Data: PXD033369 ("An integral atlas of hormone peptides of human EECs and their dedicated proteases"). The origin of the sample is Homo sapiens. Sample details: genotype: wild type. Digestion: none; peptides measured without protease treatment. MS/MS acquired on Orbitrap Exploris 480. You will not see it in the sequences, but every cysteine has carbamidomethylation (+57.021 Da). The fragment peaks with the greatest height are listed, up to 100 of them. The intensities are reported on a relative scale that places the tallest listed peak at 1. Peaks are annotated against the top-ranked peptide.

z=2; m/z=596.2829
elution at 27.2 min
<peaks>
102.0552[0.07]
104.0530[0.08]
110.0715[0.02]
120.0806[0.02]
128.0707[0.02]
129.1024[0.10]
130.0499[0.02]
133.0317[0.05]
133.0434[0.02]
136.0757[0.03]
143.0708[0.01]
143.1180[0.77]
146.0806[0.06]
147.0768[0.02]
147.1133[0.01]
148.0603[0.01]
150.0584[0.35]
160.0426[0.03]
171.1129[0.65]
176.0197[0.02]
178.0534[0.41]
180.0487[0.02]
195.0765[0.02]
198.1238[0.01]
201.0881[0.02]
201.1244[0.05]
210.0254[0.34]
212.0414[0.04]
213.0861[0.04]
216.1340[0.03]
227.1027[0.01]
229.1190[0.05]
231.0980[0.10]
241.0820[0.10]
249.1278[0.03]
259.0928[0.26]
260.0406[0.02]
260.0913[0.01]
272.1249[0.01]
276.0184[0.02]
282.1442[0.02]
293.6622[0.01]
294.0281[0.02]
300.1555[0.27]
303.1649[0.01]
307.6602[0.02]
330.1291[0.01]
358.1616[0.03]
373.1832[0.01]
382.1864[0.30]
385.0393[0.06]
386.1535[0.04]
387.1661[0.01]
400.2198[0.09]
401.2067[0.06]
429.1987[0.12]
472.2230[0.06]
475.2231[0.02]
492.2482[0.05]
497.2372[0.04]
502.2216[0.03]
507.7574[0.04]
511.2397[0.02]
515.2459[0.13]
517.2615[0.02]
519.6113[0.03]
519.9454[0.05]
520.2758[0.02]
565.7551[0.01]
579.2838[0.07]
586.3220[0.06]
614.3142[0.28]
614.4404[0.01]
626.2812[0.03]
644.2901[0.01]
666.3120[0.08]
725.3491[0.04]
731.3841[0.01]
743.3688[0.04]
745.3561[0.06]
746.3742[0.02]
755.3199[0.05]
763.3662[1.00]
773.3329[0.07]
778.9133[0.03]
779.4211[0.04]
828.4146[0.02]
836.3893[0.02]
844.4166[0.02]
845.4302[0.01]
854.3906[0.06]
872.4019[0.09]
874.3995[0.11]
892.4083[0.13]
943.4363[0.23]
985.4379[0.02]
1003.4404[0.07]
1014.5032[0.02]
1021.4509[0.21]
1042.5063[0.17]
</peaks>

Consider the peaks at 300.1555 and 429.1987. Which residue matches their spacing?
It works out to 129.0432, which fits glutamate (E) (residue mass 129.0426).

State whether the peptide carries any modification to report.
No.

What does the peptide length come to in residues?
Its length is 11 residues.

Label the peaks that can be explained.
{"immonium E": 102.0552, "immonium M": 104.0530, "a2": 143.1180, "y1": 150.0584, "b2": 171.1129, "int SK-H2O": 198.1238, "int VE-CO": 201.1244, "int SK": 216.1340, "int EP": 227.1027, "int VE": 229.1190, "int EE-CO": 231.0980, "int EE-H2O": 241.0820, "y2": 249.1278, "int EE": 259.0928, "int PSS": 272.1249, "b3-H2O": 282.1442, "b3": 300.1555, "int SSK": 303.1649, "int VEE": 358.1616, "y7-H2O²⁺": 373.1832, "y7²⁺": 382.1864, "int PSSK": 400.2198, "a4": 401.2067, "b4": 429.1987, "b9²⁺": 472.2230, "y4-NH3": 475.2231, "y4": 492.2482, "y9-H2O²⁺": 502.2216, "int PSSKD": 515.2459, "y5": 579.2838, "int PSSKDV": 614.3142, "y6": 666.3120, "y7-H2O": 745.3561, "y7": 763.3662, "b8": 828.4146, "y8-H2O": 874.3995, "y8": 892.4083, "b9": 943.4363, "y9-H2O": 1003.4404, "y9": 1021.4509, "b10": 1042.5063}

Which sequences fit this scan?
1) AVEEPSSKDVM 0.99

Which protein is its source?
Chromogranin-A (CHGA, P10645), residues 120 to 130.

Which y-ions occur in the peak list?
y1, y2, y4, y5, y6, y7, y8 and y9.